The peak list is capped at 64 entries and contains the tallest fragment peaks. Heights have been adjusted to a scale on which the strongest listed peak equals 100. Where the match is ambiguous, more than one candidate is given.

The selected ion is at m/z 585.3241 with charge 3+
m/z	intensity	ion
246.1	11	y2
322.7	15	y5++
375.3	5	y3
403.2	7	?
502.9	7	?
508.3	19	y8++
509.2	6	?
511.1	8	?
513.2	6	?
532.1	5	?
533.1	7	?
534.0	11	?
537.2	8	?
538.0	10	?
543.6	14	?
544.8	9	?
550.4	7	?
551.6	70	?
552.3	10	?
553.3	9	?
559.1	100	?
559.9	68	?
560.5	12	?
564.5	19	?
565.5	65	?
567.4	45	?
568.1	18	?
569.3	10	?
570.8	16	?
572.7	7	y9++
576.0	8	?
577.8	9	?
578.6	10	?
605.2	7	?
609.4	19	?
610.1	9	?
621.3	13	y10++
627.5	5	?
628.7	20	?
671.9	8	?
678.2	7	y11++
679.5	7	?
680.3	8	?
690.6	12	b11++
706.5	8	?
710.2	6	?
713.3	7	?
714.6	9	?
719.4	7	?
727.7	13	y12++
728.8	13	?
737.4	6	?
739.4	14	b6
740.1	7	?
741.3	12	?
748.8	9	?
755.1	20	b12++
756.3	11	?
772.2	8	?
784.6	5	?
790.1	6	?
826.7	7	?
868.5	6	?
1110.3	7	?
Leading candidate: [Carbamidomethyl]-SRVLPELEEIREAR (65%)
Neutral mass: 1752.950 Da

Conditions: The peptides result from digestion with trypsin. Fragmentation = CID. Fragment masses are of low resolution, good to about 0.5 m/z.